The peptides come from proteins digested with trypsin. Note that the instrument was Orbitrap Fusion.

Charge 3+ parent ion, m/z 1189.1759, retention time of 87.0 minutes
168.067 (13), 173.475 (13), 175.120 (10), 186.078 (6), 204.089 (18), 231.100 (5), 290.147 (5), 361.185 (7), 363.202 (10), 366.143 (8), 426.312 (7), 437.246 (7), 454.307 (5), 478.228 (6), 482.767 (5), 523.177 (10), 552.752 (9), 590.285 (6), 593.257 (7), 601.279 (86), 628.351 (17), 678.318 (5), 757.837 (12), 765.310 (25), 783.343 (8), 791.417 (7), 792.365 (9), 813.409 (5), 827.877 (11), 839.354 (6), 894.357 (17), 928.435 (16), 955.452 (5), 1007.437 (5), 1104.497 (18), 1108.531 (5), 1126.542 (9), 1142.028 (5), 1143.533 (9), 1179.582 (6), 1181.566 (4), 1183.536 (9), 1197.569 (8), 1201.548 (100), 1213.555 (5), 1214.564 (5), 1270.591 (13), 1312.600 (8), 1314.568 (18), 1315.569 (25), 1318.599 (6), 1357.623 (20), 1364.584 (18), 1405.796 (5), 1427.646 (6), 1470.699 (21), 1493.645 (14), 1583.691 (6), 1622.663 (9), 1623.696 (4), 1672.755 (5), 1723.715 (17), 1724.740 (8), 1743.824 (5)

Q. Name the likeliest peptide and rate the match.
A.
1) LGLGIDEDDPTADDSSAAVTEEM(+31.99)PPLEGDDDTSR (prob. 90%)

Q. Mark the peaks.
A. y1 at 175.120 | y4-NH3²⁺ at 231.100 | y3 at 363.202 | a5 at 426.312 | internal-PPLE at 437.246 | b5 at 454.307 | y4 at 478.228 | internal-TEEM(+31.99) at 523.177 | y10²⁺ at 552.752 | y5 at 593.257 | y11²⁺ at 601.279 | y7 at 765.310 | b8 at 813.409 | y8 at 894.357 | b9 at 928.435 | y9 at 1007.437 | y10 at 1104.497 | b11-H2O at 1108.531 | b11 at 1126.542 | b12-H2O at 1179.582 | y11-H2O at 1183.536 | b12 at 1197.569 | y11 at 1201.548 | b13 at 1312.600 | y12 at 1364.584 | b14 at 1427.646 | y13 at 1493.645 | b16-H2O at 1583.691 | y14 at 1622.663 | b17 at 1672.755 | y15 at 1723.715

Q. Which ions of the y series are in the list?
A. y1, y3, y4, y5, y7, y8, y9, y10, y11, y12, y13, y14 and y15.

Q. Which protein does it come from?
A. Heat shock protein HSP 90-alpha (HSP90AA1, O02705), residues 695 to 728 (shared; other genes: 3).

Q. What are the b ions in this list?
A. b5, b8, b9, b11, b12, b13, b14 and b17.